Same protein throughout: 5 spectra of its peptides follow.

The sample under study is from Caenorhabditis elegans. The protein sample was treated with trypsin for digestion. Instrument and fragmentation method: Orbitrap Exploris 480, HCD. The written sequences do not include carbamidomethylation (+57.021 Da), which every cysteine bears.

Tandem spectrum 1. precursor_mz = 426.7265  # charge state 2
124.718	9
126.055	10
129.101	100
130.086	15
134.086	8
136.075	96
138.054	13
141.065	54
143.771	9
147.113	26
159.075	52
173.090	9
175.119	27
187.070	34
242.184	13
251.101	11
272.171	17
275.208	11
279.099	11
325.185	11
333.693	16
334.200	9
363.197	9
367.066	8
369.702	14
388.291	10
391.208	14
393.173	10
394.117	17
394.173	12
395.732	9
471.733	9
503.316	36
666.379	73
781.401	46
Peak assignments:
y1 +K: 147.113
y2 +K: 275.208
y3 +L: 388.291
y4 +D: 503.316
y5 +Y: 666.379
y5(2+): 333.693
y6 +D: 781.401
y6(2+): 391.208
b2 +AD: 187.070
y1-H2O: 129.101
y1-NH3: 130.086
y5-NH3(2+): 325.185
a2: 159.075
internal LK: 242.184
internal DY-CO: 251.101
internal DY: 279.099
immonium Y: 136.075
Interpretation: ADYDLKK (confidence 99%)

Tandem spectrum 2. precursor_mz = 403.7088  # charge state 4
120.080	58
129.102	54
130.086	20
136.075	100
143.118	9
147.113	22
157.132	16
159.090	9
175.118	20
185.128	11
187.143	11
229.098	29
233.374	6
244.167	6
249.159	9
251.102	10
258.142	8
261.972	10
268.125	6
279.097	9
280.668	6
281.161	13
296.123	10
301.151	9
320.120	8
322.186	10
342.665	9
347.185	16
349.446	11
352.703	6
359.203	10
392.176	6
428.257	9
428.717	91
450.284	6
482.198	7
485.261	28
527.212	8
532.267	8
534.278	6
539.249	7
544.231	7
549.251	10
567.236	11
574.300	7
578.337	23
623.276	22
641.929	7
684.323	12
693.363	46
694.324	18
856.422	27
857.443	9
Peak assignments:
y1 +K: 147.113
y3 +FR: 450.284
y4 +Q: 578.337
y5 +D: 693.363
y5(2+): 347.185
y6 +Y: 856.422
y6(2+): 428.717
y7(2+) +I: 485.261
b5: 544.231
y1-H2O: 129.102
y1-NH3: 130.086
y4-NH3(2+): 281.161
b5-NH3: 527.212
internal YD-CO: 251.102
internal EK: 258.142
internal YD: 279.097
internal KGD: 301.151
immonium F: 120.080
immonium Y: 136.075
Interpretation: NEKGDVIYDQFRK (confidence 99%)

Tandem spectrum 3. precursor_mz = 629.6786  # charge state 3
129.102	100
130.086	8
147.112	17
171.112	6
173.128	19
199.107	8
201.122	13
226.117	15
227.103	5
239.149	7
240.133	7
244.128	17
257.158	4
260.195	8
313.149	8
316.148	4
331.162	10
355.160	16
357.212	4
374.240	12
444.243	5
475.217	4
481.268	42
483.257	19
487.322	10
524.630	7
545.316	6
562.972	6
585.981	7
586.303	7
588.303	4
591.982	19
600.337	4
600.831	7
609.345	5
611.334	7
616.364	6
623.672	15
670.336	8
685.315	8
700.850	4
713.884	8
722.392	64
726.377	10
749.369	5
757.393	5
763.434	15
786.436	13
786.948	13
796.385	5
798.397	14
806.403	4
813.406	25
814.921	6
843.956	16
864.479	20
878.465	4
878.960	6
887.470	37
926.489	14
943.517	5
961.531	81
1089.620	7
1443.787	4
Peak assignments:
y1 +K: 147.112
y2 +L: 260.195
y3 +N: 374.240
y4 +I: 487.322
y5 +E: 616.364
y6 +F: 763.434
y7 +T: 864.479
y8 +P: 961.531
y8(2+): 481.268
y9 +K: 1089.620
y9(2+): 545.316
y10(2+) +Q: 609.345
y12 +PE: 1443.787
y12(2+): 722.392
y13(2+) +K: 786.436
y13(3+): 524.630
y14(2+) +D: 843.956
y14(3+): 562.972
y15(2+) +S: 887.470
y15(3+): 591.982
b2 +IS: 201.122
b3 +D: 316.148
b4 +K: 444.243
b6 +PE: 670.336
b7 +Q: 798.397
b8 +K: 926.489
b12(2+): 700.850
b13(2+) +I: 757.393
y1-H2O: 129.102
y1-NH3: 130.086
y3-NH3: 357.212
y8-H2O: 943.517
y10-H2O(2+): 600.337
y10-NH3(2+): 600.831
y12-NH3(2+): 713.884
y15-H2O(2+): 878.465
y15-NH3(2+): 878.960
a2: 173.128
parent-H2O(3+): 623.672
internal PT-CO: 171.112
internal PT: 199.107
internal PE: 227.103
internal DK: 244.128
internal QK: 257.158
internal SDK-H2O: 313.149
internal SDK: 331.162
internal PEQ: 355.160
internal PTFE: 475.217
internal KPEQ: 483.257
internal PTFEI: 588.303
Interpretation: ISDKPEQKPTFEINLK (confidence 99%)

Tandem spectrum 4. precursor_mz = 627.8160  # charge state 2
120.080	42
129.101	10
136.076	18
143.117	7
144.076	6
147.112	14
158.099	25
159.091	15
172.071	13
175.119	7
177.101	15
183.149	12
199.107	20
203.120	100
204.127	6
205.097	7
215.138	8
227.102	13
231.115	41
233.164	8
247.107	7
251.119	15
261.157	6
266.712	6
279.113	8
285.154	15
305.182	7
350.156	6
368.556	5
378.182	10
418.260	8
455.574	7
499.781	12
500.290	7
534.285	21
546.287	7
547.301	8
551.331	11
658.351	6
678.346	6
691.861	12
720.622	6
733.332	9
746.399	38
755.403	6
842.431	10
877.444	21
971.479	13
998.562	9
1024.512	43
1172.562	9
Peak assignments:
y1 +K: 147.112
y3 +TG: 305.182
y4 +L: 418.260
y5 +E: 547.301
y7 +AQ: 746.399
y8 +M: 877.444
y9 +F: 1024.512
b2 +MV: 231.115
b3 +F: 378.182
y1-H2O: 129.101
y6-NH3: 658.351
a2: 203.120
internal LT: 215.138
internal FM-CO: 251.119
internal FM: 279.113
immonium F: 120.080
Interpretation: MVFMAQELTGK (confidence 99%)

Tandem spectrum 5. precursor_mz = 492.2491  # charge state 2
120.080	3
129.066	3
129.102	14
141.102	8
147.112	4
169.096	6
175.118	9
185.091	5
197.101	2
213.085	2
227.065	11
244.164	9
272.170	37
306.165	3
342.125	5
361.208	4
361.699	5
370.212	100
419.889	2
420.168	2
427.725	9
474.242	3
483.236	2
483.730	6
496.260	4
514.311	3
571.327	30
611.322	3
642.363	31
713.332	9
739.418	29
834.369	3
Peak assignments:
y1 +K: 147.112
y2 +P: 244.164
y4 +NR: 514.311
y5 +G: 571.327
y6 +A: 642.363
y7 +P: 739.418
y7(2+): 370.212
y8(2+) +D: 427.725
b3 +[+42.0106]-SDP: 342.125
y1-H2O: 129.102
y7-NH3(2+): 361.699
b2-H2O: 227.065
parent-H2O(2+): 483.236
parent-NH3(2+): 483.730
internal AG: 129.066
internal PA-CO: 141.102
internal PA: 169.096
internal DP-CO: 185.091
internal DP: 213.085
internal PAGNR: 496.260
Interpretation: [+42.0106]-SDPAGNRPK (confidence 99%)

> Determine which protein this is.
Valine--tRNA ligase (glp-4, Q9U1Q4).

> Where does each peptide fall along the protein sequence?
SDPAGNRPK (2-10), NEKGDVIYDQFRK (204-216), MVFMAQELTGK (613-623), ISDKPEQKPTFEINLK (744-759), ADYDLKK (907-913).

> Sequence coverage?
56 of 1050 residues; coverage 5%.